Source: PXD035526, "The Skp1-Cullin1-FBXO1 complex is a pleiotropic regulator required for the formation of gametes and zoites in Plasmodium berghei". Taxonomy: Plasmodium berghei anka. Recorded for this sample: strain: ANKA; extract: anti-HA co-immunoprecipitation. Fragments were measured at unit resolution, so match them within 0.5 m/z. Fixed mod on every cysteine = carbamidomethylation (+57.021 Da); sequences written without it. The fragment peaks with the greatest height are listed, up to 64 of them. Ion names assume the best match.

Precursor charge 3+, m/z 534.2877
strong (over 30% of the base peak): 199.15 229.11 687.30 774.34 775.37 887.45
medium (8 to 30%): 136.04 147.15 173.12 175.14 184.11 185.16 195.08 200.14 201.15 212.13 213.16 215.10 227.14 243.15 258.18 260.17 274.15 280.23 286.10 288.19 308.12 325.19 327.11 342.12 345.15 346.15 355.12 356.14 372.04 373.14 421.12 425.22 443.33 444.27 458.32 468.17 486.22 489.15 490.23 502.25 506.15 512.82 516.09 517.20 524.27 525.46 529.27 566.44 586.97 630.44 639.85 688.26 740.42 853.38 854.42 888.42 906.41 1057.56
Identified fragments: Imm-Y (136.04), y1 (175.14), b2 (229.11), y2 (288.19), b3 (342.12), y3 (425.22), y7++ (444.27), y4 (524.27), y9++ (529.27), y10++ (586.97), y11++ (630.44), y5 (687.30), y5 13C (688.26), y6 (774.34), y6 13C (775.37), y7 (887.45), y7 13C (888.42), y9 (1057.56)
Leading candidate: NNISN(deam)GILSYVHLR (confidence 99%)
Modified residues: deamidation on N5
Molecular formula: C70H113N21O22
Mass error: +2.7 ppm
Residues whose order the peaks leave open: G6-I7